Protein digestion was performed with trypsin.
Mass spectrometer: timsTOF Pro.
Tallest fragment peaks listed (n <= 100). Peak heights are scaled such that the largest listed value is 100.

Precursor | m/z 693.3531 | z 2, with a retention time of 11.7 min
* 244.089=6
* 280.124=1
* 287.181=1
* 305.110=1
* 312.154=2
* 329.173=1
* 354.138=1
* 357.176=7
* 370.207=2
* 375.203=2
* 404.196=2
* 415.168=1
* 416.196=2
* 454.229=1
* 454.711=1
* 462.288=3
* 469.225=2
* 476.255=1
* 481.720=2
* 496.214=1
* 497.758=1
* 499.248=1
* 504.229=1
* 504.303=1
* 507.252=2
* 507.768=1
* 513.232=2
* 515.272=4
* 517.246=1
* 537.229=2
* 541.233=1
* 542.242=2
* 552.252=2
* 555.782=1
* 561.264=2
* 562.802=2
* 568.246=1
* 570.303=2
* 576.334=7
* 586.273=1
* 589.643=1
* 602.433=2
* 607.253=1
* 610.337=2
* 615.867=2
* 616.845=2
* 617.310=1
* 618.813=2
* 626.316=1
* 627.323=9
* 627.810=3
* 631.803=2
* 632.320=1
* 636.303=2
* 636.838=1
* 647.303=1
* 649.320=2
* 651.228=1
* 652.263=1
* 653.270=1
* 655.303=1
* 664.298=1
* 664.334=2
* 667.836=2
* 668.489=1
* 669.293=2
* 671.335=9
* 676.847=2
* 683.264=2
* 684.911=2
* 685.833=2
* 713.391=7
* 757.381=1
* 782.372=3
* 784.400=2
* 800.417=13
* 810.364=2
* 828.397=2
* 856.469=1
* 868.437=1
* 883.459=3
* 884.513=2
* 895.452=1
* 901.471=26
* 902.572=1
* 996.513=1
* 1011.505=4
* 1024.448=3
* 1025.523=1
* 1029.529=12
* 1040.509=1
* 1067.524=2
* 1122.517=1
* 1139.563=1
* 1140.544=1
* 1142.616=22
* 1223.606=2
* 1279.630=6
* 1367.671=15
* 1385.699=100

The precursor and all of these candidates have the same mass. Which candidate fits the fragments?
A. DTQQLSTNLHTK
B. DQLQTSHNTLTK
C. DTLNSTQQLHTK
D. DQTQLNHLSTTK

It's B: DQLQTSHNTLTK. Tally of matched b and y ions: 3 for A, 13 for B, 0 for C and 4 for D.

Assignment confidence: confident, 99%
Peak identities: 462.288 is y4+; 576.334 is y5+; 713.391 is y6+; 800.417 is y7+; 901.471 is y8+; 1029.529 is y9+; 515.272 is y9++; 1142.616 is y10+; 244.089 is b2+; 357.176 is b3+; 586.273 is b5+; 810.364 is b7+; 513.232 is b9++; 883.459 is y8-H2O+; 1011.505 is y9-H2O+; 562.802 is y10-H2O++; 627.323 is y11-NH3++; 655.303 is b6-H2O+; 504.229 is b9-H2O++; 561.264 is b10-NH3++; 782.372 is a7+; 1385.699 is precursor+; 370.207 is int(QLQ)